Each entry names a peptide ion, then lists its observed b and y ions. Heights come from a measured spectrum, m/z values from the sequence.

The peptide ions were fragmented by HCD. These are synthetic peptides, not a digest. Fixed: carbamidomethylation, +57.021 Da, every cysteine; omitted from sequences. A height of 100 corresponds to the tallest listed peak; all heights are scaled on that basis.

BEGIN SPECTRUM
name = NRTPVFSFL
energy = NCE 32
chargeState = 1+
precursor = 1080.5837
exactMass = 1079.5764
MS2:
271.151 = 100 b2
372.199 = 98 b3
709.392 = 92 y6
949.489 = 62 b8
513.271 = 29 y4
568.320 = 26 b5
966.541 = 24 y8
715.389 = 21 b6
802.421 = 20 b7
810.440 = 17 y7
279.170 = 15 y2
END SPECTRUM

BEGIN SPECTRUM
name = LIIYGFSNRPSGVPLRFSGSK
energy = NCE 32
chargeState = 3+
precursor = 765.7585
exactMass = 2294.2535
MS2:
978.508 = 100 y18^2
1035.050 = 83 y19^2
896.976 = 69 y17^2
227.175 = 67 b2
868.466 = 14 y16^2
340.259 = 10 b3
794.931 = 9 y15^2
891.505 = 9 y8
1091.592 = 8 y20^2
1231.679 = 7 y12
147.113 = 5 y1
751.415 = 5 y14^2
446.256 = 3 y8^2
234.145 = 2 y2
694.394 = 2 y13^2
616.343 = 1 y12^2
END SPECTRUM

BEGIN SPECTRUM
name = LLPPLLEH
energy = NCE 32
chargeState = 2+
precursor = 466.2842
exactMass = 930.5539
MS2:
353.200 = 100 y6^2
705.393 = 60 y6
608.340 = 56 y5
304.674 = 32 y5^2
156.077 = 22 y1
227.175 = 11 b2
398.203 = 11 y3
421.281 = 11 b4
285.119 = 9 y2
511.287 = 8 y4
324.228 = 5 b3
END SPECTRUM

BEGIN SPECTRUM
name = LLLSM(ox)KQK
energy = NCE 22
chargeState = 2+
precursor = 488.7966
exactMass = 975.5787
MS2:
750.418 = 100 y6
227.175 = 75 b2
375.713 = 71 y6^2
637.334 = 42 y5
432.255 = 39 y7^2
147.113 = 12 y1
340.259 = 12 b3
830.480 = 10 b7
275.171 = 7 y2
550.302 = 6 y4
702.422 = 6 b6
863.502 = 5 y7
403.266 = 3 y3
574.327 = 3 b5
427.292 = 2 b4
END SPECTRUM

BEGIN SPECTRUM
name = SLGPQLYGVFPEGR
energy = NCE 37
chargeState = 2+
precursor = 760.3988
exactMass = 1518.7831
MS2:
924.457 = 100 y8
761.394 = 88 y7
458.236 = 50 y4
1037.542 = 43 y9
605.304 = 41 y5
232.140 = 36 y2
704.373 = 13 y6
175.119 = 11 y1
201.123 = 10 b2
1165.600 = 9 y10
1319.674 = 9 y12
258.145 = 5 b3
1262.653 = 5 y11
361.183 = 4 y3
483.256 = 4 b5
596.340 = 2 b6
631.830 = 2 y11^2
END SPECTRUM

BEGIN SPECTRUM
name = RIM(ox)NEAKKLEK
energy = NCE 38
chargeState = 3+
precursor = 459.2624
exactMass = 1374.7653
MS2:
147.113 = 100 y1
531.271 = 89 b4
389.239 = 76 y3
517.334 = 63 y4
417.228 = 51 b3
270.192 = 50 b2
660.313 = 42 b5
276.155 = 39 y2
645.429 = 36 y5
731.350 = 29 b6
716.466 = 25 y6
209.118 = 20 b3^2
358.737 = 19 y6^2
859.445 = 19 b7
494.274 = 16 b8^2
550.816 = 14 b9^2
323.218 = 11 y5^2
END SPECTRUM

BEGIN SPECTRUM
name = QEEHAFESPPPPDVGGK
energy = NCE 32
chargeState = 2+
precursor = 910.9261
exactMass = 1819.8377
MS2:
863.462 = 100 y9
669.357 = 64 y7
766.409 = 55 y8
360.224 = 33 y4
261.156 = 30 y3
572.304 = 25 y6
950.494 = 25 y10
1226.605 = 21 y12
595.247 = 20 b5
958.390 = 16 b8
1297.642 = 14 y13
871.358 = 12 b7
742.315 = 11 b6
1079.537 = 11 y11
524.210 = 10 b4
717.854 = 10 y14^2
204.134 = 9 y2
387.151 = 6 b3
475.251 = 6 y5
147.113 = 5 y1
1152.496 = 5 b10
258.108 = 4 b2
1055.443 = 4 b9
528.225 = 3 b9^2
576.751 = 3 b10^2
782.376 = 3 y15^2
1434.701 = 3 y14
1249.548 = 2 b11
1461.628 = 2 b13
479.699 = 1 b8^2
846.897 = 1 y16^2
1560.697 = 1 b14
END SPECTRUM

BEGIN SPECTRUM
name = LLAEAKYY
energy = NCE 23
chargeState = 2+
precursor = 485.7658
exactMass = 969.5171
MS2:
744.356 = 100 y6
227.175 = 43 b2
544.277 = 12 y4
673.319 = 12 y5
857.440 = 12 y7
298.213 = 6 b3
182.081 = 5 y1
429.224 = 4 y7^2
789.451 = 4 b7
372.682 = 3 y6^2
473.239 = 3 y3
345.145 = 2 y2
427.255 = 2 b4
626.387 = 1 b6
END SPECTRUM

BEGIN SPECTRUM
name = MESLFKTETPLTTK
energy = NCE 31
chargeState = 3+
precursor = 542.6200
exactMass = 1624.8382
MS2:
683.385 = 100 y12^2
747.906 = 65 y13^2
890.483 = 44 y8
261.090 = 38 b2
559.345 = 29 y5
583.327 = 26 y10^2
660.393 = 15 y6
1018.578 = 15 y9
789.435 = 14 y7
248.160 = 13 y2
509.793 = 13 y9^2
349.208 = 12 y3
639.869 = 10 y11^2
147.113 = 9 y1
280.176 = 9 y5^2
1165.646 = 7 y10
348.122 = 6 b3
462.292 = 4 y4
966.460 = 2 b8
330.700 = 1 y6^2
837.417 = 1 b7
1067.508 = 1 b9
END SPECTRUM

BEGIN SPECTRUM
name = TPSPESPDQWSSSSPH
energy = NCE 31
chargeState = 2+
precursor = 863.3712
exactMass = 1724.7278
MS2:
253.130 = 100 y2
720.805 = 91 y13^2
1127.475 = 77 y10
199.108 = 63 b2
1214.507 = 50 y11
1440.603 = 41 y13
286.140 = 36 b3
764.321 = 34 y14^2
156.077 = 29 y1
812.847 = 27 y15^2
787.337 = 26 y7
1527.635 = 20 y14
340.162 = 19 y3
514.226 = 19 y5
599.267 = 19 b6
607.757 = 16 y11^2
512.235 = 13 b5
915.396 = 13 y8
1030.422 = 13 y9
427.194 = 11 y4
1343.550 = 10 y12
939.405 = 9 b9
END SPECTRUM

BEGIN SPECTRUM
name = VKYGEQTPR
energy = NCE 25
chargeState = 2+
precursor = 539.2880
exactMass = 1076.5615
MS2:
850.405 = 100 y7
228.171 = 33 b2
489.754 = 30 y8^2
687.342 = 26 y6
391.234 = 8 b3
501.278 = 6 y4
272.172 = 4 y2
373.219 = 4 y3
630.321 = 4 y5
425.706 = 3 y7^2
577.298 = 2 b5
806.404 = 1 b7
END SPECTRUM